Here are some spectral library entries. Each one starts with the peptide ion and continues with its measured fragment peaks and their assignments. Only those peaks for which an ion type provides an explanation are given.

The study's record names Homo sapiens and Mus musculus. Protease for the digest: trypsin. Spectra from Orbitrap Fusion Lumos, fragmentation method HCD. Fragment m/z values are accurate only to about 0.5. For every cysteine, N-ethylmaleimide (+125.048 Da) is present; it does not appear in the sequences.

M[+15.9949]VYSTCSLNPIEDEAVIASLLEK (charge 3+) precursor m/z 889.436
[
147.2 ... 22 "y1+"
219.2 ... 43 "a2+"
247.1 ... 30 "b2+"
258.2 ... 23 "y2-H2O+"
276.2 ... 27 "y2+"
389.2 ... 32 "y3+"
410.2 ... 42 "b3+"
589.4 ... 52 "y5+"
660.5 ... 73 "y6+"
763.7 ... 35 "y14++"
773.4 ... 100 "y7+"
774.4 ... 33 "y7+ iso1"
872.5 ... 64 "y8+"
873.4 ... 40 "y8+ iso1"
895.5 ... 24 "b7-H2O+"
943.6 ... 47 "y9+"
1026.5 ... 25 "b8+"
1072.8 ... 24 "y10+"
1140.5 ... 77 "b9+"
1141.5 ... 38 "b9+ iso1"
1187.7 ... 58 "y11+"
1188.7 ... 30 "y11+ iso1"
1316.7 ... 92 "y12+"
1317.7 ... 58 "y12+ iso1"
1526.8 ... 22 "y14+"
1527.8 ... 25 "y14+ iso1"
]
How sure: 99%

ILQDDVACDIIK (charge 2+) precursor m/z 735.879
[
129.1 ... 24 "y1-H2O+"
147.2 ... 33 "y1+"
199.2 ... 100 "a2+"
227.2 ... 44 "b2+"
242.2 ... 24 "y2-H2O+"
243.1 ... 50 "y2-NH3+"
716.4 ... 33 "y5+"
727.8 ... 27 "prec-NH3++"
755.5 ... 23 "b7+"
787.4 ... 56 "y6+"
1001.5 ... 45 "y8+"
1116.5 ... 73 "y9+"
1117.5 ... 38 "y9+ iso1"
1227.6 ... 27 "y10-NH3+"
1244.6 ... 39 "y10+"
1245.6 ... 38 "y10+ iso1"
]
How sure: 99%